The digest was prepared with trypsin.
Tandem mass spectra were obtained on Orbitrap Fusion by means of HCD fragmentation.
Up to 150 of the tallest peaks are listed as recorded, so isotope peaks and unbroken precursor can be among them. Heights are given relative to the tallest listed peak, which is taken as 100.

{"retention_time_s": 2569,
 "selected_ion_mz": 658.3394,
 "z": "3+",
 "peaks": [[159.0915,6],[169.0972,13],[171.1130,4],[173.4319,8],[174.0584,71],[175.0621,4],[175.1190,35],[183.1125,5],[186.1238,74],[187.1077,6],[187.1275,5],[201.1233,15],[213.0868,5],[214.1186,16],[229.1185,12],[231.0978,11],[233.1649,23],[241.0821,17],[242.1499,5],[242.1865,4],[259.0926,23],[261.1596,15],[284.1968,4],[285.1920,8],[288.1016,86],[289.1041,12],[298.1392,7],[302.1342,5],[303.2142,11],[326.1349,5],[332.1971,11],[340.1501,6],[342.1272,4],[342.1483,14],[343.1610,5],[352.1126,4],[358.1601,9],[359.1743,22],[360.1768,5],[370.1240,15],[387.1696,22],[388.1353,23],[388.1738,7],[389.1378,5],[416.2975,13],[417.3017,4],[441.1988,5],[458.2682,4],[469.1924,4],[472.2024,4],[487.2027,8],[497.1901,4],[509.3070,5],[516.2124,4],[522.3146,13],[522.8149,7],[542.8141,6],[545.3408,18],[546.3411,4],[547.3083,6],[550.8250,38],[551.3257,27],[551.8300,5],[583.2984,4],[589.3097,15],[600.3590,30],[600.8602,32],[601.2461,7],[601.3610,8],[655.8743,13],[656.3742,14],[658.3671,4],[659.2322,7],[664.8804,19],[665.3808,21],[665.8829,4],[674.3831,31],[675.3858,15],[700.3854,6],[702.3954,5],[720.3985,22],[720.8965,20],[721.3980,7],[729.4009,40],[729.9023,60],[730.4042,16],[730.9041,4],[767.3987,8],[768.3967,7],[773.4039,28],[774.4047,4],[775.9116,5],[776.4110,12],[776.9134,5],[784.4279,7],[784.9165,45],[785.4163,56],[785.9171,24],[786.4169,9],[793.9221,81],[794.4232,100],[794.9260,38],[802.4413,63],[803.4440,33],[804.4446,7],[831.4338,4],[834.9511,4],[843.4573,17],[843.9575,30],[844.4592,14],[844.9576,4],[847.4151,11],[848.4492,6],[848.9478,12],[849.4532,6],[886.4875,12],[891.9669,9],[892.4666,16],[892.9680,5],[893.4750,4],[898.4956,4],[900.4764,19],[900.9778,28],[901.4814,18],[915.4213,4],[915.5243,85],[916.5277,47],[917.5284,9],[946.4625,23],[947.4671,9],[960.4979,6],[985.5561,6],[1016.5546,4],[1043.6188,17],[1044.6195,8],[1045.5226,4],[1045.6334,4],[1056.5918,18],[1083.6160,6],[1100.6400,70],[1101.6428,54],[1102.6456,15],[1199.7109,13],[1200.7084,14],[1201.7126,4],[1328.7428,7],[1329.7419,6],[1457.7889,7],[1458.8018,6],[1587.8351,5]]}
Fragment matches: [(174.0584, "b1"), (175.0621, "b1 M+1"), (175.1190, "y1"), (186.1238, "int GK"), (187.1275, "int GK M+1"), (201.1233, "int VE-CO"), (214.1186, "int NV"), (229.1185, "int VE"), (231.0978, "int EE-CO"), (241.0821, "int EE-H2O"), (242.1499, "int LQ"), (242.1865, "int KL"), (259.0926, "int EE"), (285.1920, "int VGK"), (288.1016, "b2"), (289.1041, "b2 M+1"), (303.2142, "y2"), (340.1501, "int VEE-H2O"), (343.1610, "int NVE"), (358.1601, "int VEE"), (359.1743, "a3"), (360.1768, "a3 M+1"), (370.1240, "int EEE-H2O"), (387.1696, "b3"), (388.1353, "int EEE"), (388.1738, "b3 M+1"), (389.1378, "int EEE M+1"), (416.2975, "y3"), (417.3017, "y3 M+1"), (458.2682, "y7++"), (472.2024, "int NVEE"), (487.2027, "int VEEE"), (516.2124, "b4"), (522.3146, "y8++"), (522.8149, "y8++ M+1"), (545.3408, "y4"), (546.3411, "y4 M+1"), (550.8250, "y9++"), (551.3257, "y9++ M+1"), (551.8300, "y9++ M+2"), (600.3590, "y10++"), (600.8602, "y10++ M+1"), (601.3610, "y10++ M+2"), (655.8743, "y11-H2O++"), (656.3742, "y5-H2O"), (664.8804, "y11++"), (665.3808, "y11++ M+1"), (665.8829, "y11++ M+2"), (674.3831, "y5"), (675.3858, "y5 M+1"), (720.3985, "y12-H2O++"), (720.8965, "y12-H2O++ M+1"), (721.3980, "y12-H2O++ M+2"), (729.4009, "y12++"), (729.9023, "y12++ M+1"), (730.4042, "y12++ M+2"), (730.9041, "y12++ M+3"), (784.4279, "y6-H2O"), (784.9165, "y13-H2O++"), (785.4163, "y6-NH3"), (786.4169, "y6-NH3 M+1"), (793.9221, "y13++"), (794.4232, "y13++ M+1"), (794.9260, "y13++ M+2"), (802.4413, "y6"), (803.4440, "y6 M+1"), (804.4446, "y6 M+2"), (834.9511, "y14-NH3++"), (843.4573, "y14++"), (843.9575, "y14++ M+1"), (844.4592, "y14++ M+2"), (844.9576, "y14++ M+3"), (891.9669, "y15-NH3++"), (892.4666, "y15-NH3++ M+1"), (892.9680, "y15-NH3++ M+2"), (893.4750, "y15-NH3++ M+3"), (898.4956, "y7-NH3"), (900.4764, "y15++"), (900.9778, "y15++ M+1"), (901.4814, "y15++ M+2"), (915.5243, "y7"), (916.5277, "y7 M+1"), (917.5284, "y7 M+2"), (1043.6188, "y8"), (1044.6195, "y8 M+1"), (1083.6160, "y9-NH3"), (1100.6400, "y9"), (1101.6428, "y9 M+1"), (1102.6456, "y9 M+2"), (1199.7109, "y10"), (1200.7084, "y10 M+1"), (1201.7126, "y10 M+2"), (1328.7428, "y11"), (1329.7419, "y11 M+1"), (1457.7889, "y12"), (1458.8018, "y12 M+1")]
Plausible peptides:
#1 (ac)-MNVEEEVGKLQEEIKR, 0.99
Matched intensity: 82%; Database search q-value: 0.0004; Measured neutral mass: 1971.996 Da; Residues whose order the peaks leave open: none